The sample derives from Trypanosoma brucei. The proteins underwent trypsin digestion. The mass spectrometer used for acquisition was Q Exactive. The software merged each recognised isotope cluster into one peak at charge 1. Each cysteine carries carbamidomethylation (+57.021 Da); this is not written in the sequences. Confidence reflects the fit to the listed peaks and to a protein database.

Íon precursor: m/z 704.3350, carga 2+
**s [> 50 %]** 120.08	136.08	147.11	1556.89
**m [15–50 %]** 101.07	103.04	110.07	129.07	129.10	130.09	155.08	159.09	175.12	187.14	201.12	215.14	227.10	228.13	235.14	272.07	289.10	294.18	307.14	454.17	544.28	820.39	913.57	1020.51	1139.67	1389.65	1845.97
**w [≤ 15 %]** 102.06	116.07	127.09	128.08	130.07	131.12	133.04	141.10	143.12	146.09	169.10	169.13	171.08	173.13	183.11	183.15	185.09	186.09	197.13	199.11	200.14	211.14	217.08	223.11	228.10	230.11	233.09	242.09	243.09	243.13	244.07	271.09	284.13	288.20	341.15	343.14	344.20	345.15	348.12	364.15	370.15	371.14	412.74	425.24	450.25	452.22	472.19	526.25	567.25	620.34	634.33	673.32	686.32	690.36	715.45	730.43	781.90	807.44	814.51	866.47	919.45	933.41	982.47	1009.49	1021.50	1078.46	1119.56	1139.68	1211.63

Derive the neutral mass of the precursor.
In daltons, 1406.655, from (m/z − 1.00728) × 2.

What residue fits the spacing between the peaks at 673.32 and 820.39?
Spacing 147.07 -> phenylalanine (F), residue mass 147.07.

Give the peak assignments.
147.11: y1; 294.18: y2; 544.28: y4; 673.32: y5; 820.39: y6; 919.45: y7; 1020.51: y8; 289.10: b2; 129.10: y1-H2O; 130.09: y1-NH3; 271.09: b2-H2O; 272.07: b2-NH3; 370.15: b3-H2O; 371.14: b3-NH3; 472.19: b4-NH3; 933.41: b8-H2O; 101.07: a1; 364.15: int FES; 102.06: imm E; 120.08: imm F; 133.04: imm C(cam); 136.08: imm Y

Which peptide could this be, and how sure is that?
QCVTVFESYFK
Est. probability: 0.99

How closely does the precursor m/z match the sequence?
Using the theoretical m/z of 704.3343, one obtains an error of +1.0 ppm.

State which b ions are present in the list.
b2.